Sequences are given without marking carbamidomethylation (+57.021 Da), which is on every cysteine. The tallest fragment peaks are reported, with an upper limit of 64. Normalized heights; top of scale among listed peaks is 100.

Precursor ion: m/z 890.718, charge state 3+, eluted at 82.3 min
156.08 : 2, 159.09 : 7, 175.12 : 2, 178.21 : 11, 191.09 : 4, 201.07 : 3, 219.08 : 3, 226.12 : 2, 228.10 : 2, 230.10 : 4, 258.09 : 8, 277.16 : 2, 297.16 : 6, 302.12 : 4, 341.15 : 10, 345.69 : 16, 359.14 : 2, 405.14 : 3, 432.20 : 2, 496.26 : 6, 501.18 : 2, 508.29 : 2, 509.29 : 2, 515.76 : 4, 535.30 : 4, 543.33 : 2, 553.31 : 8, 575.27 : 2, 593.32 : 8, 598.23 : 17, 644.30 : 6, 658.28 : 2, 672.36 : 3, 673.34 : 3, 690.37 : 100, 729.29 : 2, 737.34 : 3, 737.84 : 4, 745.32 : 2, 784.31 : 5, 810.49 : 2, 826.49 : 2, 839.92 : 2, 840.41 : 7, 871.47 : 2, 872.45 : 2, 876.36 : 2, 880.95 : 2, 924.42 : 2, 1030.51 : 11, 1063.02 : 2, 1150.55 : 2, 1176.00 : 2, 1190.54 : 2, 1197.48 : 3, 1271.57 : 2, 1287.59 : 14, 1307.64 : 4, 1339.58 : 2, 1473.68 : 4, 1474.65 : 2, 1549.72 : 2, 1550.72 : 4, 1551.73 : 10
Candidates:
- MSTGMDSLASTDWPCPQDPPPSRH | probable, 90%
Modifications: only the fixed ones | Formula: C111H168N32O39S3 | Intensity explained: 74% | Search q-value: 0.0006 | Observed mass: 2669.132 Da | Termini: one end was not made by the enzyme | Residues the ladder does not order: M1-S2, T3-L8, A9-D12, P16-D18, P21-R23
Fragment ions: 156.08 y1+, 496.26 y4+, 593.32 y5+, 297.16 y5++, 690.37 y6+, 345.69 y6++, 1030.51 y9+, 515.76 y9++, 1190.54 y10+, 1287.59 y11+, 644.30 y11++, 1473.68 y12+, 737.34 y12++, 924.42 y16++, 219.08 b2+, 1197.48 b12+, 672.36 y6-H2O+, 673.34 y6-NH3+, 201.07 b2-H2O+, 302.12 b3-H2O+, 359.14 b4-H2O+, 876.36 b9-H2O+, 191.09 a2+, 226.12 int PQ, 230.10 int PC-CO, 258.09 int PC, 341.15 int PQD, 405.14 int TGMD, 501.18 int CPQD, 535.30 int PPPSR, 598.23 int PCPQD, 159.09 W immonium, 737.84 y12++ isotope

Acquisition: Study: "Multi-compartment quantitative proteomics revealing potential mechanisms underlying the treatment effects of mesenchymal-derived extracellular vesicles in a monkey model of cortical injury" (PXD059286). Derived from Macaca mulatta. Conditions of this sample: material: depleted plasma; health: cortical injury of primary motor cortex; time: 14 days after injury (before second infusion). Peptides were generated by digestion with trypsin. Peptides were fragmented with HCD and the spectra were recorded on Orbitrap Fusion Lumos.